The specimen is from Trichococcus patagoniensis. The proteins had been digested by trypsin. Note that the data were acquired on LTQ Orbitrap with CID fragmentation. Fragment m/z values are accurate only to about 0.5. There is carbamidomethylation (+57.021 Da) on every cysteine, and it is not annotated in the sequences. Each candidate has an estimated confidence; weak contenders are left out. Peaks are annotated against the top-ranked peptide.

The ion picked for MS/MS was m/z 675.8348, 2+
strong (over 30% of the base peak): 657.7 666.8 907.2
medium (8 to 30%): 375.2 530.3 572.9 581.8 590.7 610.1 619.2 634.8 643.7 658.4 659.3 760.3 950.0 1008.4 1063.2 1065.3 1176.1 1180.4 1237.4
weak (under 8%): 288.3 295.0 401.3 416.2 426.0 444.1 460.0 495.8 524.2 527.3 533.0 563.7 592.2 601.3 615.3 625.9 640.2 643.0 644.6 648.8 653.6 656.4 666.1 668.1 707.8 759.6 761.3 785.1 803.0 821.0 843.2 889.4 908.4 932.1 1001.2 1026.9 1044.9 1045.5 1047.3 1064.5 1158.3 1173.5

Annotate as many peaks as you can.
y3 +IIR: 401.3
y4 +E: 530.3
y6 +TE: 760.3
y7 +M[Oxidation]: 907.2
y8 +T: 1008.4
y9 +G: 1065.3
y10 +D: 1180.4
y10^2: 590.7
y11 +G: 1237.4
y11^2: 619.2
b5: 444.1
b8 +M[Oxidation]TE: 821.0
b9 +E: 950.0
b10 +I: 1063.2
y7-18: 889.4
y9-18: 1047.3
y10-18^2: 581.8
y11-18^2: 610.1
b5-18: 426.0
b6-18: 572.9
b9-18: 932.1
b11-18: 1158.3
a5: 416.2
parent-18^2: 666.8
y6 13C: 761.3

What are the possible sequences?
{"IGDGTM[Oxidation]TEEIIR": "secure"}

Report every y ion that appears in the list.
y3, y4, y6, y7, y8, y9, y10 and y11.

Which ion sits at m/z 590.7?
At m/z 590.7: y10^2, corresponding to the last 10 residues (DGTMTEEIIR), charge 2+.

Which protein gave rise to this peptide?
Formate acetyltransferase (C8U37_10827, A0A2T5IKY9), residues 196 to 207.